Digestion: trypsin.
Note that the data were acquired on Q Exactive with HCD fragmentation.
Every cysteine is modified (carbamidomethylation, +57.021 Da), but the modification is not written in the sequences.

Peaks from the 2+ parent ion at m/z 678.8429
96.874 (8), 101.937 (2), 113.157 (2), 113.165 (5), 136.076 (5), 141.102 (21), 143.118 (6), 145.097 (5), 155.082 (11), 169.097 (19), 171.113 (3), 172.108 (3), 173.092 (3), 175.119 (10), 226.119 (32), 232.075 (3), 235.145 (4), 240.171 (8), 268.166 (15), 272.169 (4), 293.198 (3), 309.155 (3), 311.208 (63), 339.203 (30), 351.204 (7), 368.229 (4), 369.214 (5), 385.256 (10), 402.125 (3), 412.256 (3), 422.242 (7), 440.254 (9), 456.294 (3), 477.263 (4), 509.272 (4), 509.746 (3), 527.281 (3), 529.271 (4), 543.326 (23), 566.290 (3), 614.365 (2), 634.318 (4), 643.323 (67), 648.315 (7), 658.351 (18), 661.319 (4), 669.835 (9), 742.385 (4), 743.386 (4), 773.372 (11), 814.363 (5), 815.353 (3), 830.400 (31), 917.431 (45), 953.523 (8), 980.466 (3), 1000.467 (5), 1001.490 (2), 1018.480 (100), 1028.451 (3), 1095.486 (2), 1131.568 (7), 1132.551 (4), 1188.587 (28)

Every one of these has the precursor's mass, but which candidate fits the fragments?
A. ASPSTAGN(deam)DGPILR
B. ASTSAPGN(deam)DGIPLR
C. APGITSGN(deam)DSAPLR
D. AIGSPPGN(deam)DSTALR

C - APGITSGN(deam)DSAPLR. Matched ions (b and y): 2 for A, 3 for B, 20 for C and 2 for D.

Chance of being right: 0.99
Peaks accounted for:
| m/z | ion |
|---|---|
| 1018.480 | y10 |
| 643.323 | y13^2 |
| 311.208 | a4 |
| 917.431 | y9 |
| 226.119 | b3 |
| 830.400 | y8 |
| 339.203 | b4 |
| 1188.587 | y12 |
| 543.326 | y5 |
| 141.102 | a2 |
| 169.097 | b2 |
| 658.351 | y6 |
| 268.166 | internal PGI |
| 155.082 | internal PG |
| 773.372 | y7 |
| 385.256 | y3 |
| 175.119 | y1 |
| 669.835 | p-18^2 |
| 440.254 | b5 |
| 422.242 | b5-18 |
| 1131.568 | y11 |
| 143.118 | internal GI-28 |
| 369.214 | internal PGIT |
| 814.363 | b9 |
| 1000.467 | y10-18 |
| 634.318 | y13-18^2 |
| 368.229 | y3-17 |
| 509.272 | b6-18 |
| 527.281 | b6 |
| 412.256 | a5 |
| 171.113 | internal GI |
| 456.294 | y4 |
| 509.746 | y10^2 |
| 566.290 | y11^2 |